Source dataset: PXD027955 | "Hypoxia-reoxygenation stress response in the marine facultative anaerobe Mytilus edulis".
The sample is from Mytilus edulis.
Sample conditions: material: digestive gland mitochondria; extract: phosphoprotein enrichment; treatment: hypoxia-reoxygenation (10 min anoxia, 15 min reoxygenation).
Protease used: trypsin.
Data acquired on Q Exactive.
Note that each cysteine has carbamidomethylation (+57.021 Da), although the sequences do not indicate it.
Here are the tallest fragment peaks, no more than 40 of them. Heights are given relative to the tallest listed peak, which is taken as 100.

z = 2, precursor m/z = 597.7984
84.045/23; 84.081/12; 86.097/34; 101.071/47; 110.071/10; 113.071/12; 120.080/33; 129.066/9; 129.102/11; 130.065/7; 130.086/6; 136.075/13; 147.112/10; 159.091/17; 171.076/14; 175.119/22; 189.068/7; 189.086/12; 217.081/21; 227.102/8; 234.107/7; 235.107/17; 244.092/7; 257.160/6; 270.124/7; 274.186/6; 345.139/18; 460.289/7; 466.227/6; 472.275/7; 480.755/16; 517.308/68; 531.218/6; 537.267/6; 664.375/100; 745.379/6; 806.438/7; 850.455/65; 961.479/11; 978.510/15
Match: TDQWFGSVVR
ID confidence: 0.99
Molecular formula: C54H79N15O16; Theoretical neutral mass: 1193.5829 Da; Error: -0.6 ppm; Bonds covered: 7 of 9; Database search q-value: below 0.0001; Species: Mytilus edulis; Precursor neutral mass: 1193.582 Da; Residues whose order the peaks leave open: T1-D2, S7-V8
Labelled peaks:
ion	m/z
immonium Q-NH3	84.045
immonium Q	101.071
immonium F	120.080
immonium W	159.091
y1	175.119
a2	189.086
b2	217.081
internal DQ	244.092
y2-NH3	257.160
y2	274.186
b3	345.139
y4	460.289
y8-H2O++	480.755
y5	517.308
b4	531.218
y6	664.375
y7	850.455
y8-NH3	961.479
y8	978.510